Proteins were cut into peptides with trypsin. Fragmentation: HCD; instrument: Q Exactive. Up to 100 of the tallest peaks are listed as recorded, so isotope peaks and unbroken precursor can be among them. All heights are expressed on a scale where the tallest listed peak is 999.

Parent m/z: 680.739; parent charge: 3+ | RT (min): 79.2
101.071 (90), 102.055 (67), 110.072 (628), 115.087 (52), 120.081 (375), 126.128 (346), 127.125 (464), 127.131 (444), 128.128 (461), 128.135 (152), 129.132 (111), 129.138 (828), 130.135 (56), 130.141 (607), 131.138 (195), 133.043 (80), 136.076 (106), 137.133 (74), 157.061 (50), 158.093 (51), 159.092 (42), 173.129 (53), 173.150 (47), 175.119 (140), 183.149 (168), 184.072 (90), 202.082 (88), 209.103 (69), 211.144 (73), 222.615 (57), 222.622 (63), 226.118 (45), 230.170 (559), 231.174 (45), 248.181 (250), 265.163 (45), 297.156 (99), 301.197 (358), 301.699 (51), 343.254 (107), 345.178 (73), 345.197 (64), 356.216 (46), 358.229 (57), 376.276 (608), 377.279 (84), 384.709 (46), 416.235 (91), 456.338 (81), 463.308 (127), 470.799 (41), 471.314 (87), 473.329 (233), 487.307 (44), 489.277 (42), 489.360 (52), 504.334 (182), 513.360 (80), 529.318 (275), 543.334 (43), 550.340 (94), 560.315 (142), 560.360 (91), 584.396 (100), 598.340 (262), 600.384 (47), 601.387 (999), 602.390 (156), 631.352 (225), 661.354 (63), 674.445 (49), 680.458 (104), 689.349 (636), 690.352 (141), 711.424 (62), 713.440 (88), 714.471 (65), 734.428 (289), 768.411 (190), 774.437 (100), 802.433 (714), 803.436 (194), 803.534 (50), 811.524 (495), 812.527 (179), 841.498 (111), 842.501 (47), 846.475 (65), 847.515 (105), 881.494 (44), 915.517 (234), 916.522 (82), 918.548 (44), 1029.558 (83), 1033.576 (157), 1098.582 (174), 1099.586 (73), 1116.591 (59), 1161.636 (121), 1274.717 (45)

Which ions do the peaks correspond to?
m/z 376.276: y1
m/z 504.334: y2
m/z 601.387: y3
m/z 301.197: y3 2+
m/z 714.471: y4
m/z 811.524: y5
m/z 345.197: b1
m/z 416.235: b2
m/z 529.318: b3
m/z 689.349: b4
m/z 802.433: b5
m/z 915.517: b6
m/z 1029.558: b7
m/z 1116.591: b8
m/z 487.307: y2-NH3
m/z 1098.582: b8-H2O
m/z 661.354: a4
m/z 774.437: a5
m/z 183.149: internal IP-CO
m/z 184.072: internal NS-H2O
m/z 202.082: internal NS
m/z 211.144: internal IP
m/z 226.118: internal PQ
m/z 101.071: Q immonium
m/z 133.043: C(cam) immonium
m/z 230.170: intact tag
m/z 126.128: reporter
m/z 127.125: reporter
m/z 127.131: reporter
m/z 128.128: reporter
m/z 128.135: reporter
m/z 129.132: reporter
m/z 129.138: reporter
m/z 130.135: reporter
m/z 130.141: reporter
m/z 131.138: reporter
m/z 231.174: intact tag 13C
m/z 301.699: y3 2+ 13C
m/z 377.279: y1 13C
m/z 602.390: y3 13C
m/z 690.352: b4 13C
m/z 803.436: b5 13C
m/z 812.527: y5 13C
m/z 916.522: b6 13C
m/z 1099.586: b8-H2O 13C

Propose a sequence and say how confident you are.
[+229.1629]-DALC[+57.0215]LINSIPLPQK[+229.1629], near certain
Probable co-eluting peptide: [+229.1629]-LLYDLADQLHAAVGASR (3+), giving y1 175.119, b2 456.338, y5 489.277, y6 560.315, y7 631.352, b4 734.428, y8 768.411, b5 847.515, y9 881.494, b6 918.548, b7 1033.576, b8 1161.636, b9 1274.717